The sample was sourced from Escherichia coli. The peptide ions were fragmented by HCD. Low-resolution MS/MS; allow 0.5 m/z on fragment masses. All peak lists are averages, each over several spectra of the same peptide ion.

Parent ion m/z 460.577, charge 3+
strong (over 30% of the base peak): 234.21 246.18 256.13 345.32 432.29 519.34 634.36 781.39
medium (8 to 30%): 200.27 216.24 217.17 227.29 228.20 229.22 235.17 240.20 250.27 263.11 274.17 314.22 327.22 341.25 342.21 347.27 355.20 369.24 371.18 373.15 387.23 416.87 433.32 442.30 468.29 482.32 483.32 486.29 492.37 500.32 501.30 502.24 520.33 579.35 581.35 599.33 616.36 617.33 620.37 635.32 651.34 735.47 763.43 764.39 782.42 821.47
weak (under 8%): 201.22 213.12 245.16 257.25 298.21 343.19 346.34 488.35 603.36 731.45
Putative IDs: {"LIDGTVFDSSVAR": "confident"}
Mods: none; Formula: C60H98N16O21; Monoisotopic mass: 1378.7092 Da; Backbone bonds with an ion: 9 of 12; Order taken from the database: D3-T5
Matched peaks: 227.29: b2; 246.18: y2; 314.22: a3; 327.22: y3-H2O; 345.32: y3; 432.29: y4; 433.32: y4 isotope; 482.32: b5-H2O or y9-H2O++; 500.32: b5; 501.30: y5-H2O; 519.34: y5; 520.33: y5 isotope; 581.35: b6-H2O; 599.33: b6; 603.36: b12++; 634.36: y6; 635.32: y6 isotope; 781.39: y7; 782.42: y7 isotope